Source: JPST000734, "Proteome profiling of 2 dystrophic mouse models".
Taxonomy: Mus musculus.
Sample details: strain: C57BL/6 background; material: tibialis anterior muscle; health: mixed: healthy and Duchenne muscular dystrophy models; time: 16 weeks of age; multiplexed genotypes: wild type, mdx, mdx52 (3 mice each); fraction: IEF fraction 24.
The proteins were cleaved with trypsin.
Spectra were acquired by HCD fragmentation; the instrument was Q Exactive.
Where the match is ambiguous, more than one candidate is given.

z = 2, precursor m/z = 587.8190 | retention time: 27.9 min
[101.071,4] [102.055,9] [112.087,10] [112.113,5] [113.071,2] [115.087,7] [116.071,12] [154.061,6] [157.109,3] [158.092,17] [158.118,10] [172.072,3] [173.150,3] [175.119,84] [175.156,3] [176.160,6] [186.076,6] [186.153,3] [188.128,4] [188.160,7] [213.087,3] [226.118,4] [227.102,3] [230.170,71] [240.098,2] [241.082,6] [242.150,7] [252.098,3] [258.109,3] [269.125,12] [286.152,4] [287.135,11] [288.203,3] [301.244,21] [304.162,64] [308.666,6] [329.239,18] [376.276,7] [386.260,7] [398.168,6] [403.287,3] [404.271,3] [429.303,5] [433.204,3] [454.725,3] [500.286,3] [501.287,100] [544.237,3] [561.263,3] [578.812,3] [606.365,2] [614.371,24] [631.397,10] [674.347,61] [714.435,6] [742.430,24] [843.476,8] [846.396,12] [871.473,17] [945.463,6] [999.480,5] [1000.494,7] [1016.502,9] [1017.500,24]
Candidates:
- [TMT6plex]-VGDLQEER [99%]
Modifications: a TMT 6/10/11-plex tag on the N-terminus
Calculated monoisotopic mass: 1173.6193 Da
Matched intensity: 74%
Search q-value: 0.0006
From protein: Malonate--CoA ligase ACSF3, mitochondrial (Acsf3, Q3URE1)
Residues: 90-97
Organism: Mus musculus
Order not fixed by the main ion series: none
Fragment matches: 101.071: imm Q | 102.055: imm E | 112.087: imm R-NH3 | 157.109: y1-H2O | 158.092: y1-NH3 | 175.119: y1 | 230.170: intact tag | 240.098: internal-QE-H2O | 242.150: internal-LQ | 258.109: internal-QE | 286.152: y2-H2O | 287.135: y2-NH3 | 301.244: a1 | 304.162: y2 | 329.239: b1 | 386.260: b2 | 433.204: y3 | 501.287: b3 | 544.237: y4-NH3 | 561.263: y4 | 578.812: precursor-H2O^2 | 614.371: b4 | 674.347: y5 | 714.435: a5 | 742.430: b5 | 843.476: a6 | 846.396: y7 | 871.473: b6